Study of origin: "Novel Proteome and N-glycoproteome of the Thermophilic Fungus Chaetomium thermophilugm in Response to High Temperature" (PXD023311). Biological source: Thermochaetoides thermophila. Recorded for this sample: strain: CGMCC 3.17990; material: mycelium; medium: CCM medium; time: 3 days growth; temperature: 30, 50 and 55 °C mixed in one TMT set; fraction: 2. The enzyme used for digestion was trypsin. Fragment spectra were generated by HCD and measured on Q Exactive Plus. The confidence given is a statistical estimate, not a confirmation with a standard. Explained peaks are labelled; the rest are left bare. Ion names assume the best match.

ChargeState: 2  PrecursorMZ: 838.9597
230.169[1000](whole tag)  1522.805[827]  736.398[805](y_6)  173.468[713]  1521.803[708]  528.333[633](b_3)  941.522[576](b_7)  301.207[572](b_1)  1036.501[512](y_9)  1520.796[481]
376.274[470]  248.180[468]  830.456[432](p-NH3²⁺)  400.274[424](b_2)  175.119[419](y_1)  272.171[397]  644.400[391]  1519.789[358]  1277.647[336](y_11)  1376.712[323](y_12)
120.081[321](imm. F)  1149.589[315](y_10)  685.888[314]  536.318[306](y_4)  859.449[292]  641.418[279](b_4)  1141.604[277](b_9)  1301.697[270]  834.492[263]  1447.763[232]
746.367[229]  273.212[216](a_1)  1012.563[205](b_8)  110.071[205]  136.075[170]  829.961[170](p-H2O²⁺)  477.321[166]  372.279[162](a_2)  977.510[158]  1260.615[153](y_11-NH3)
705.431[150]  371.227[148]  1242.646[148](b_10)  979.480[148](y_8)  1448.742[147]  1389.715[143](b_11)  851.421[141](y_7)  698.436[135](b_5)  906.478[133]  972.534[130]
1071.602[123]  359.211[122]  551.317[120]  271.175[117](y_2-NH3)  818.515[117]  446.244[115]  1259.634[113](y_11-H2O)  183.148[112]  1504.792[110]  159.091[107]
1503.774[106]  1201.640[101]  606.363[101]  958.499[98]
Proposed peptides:
- [TMT6plex]-AVQLGQDAETFLR, secure
Modifications: a TMT 6/10/11-plex tag on the N-terminus
Precursor error: -2.8 ppm
Bonds covered: 12 of 12
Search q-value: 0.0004
Protein match: Pentatricopeptide repeat domain-containing protein (CTHT_0051030, G0SDA0)
Residues: 493-505
Species: Chaetomium thermophilum
Measured neutral mass: 1675.905 Da
Residues whose order the peaks leave open: none
Likely co-fragmented peptide: [TMT6plex]-ESWNIIVETK[TMT6plex], charge 2, m/z 838.98; its peaks: 376.27 y_1, 446.24 b_2, 477.32 y_2, 606.36 y_3, 705.43 y_4, 746.37 b_4, 818.52 y_5, 859.45 b_5, 972.53 b_6, 1071.60 b_7, 1301.70 b_9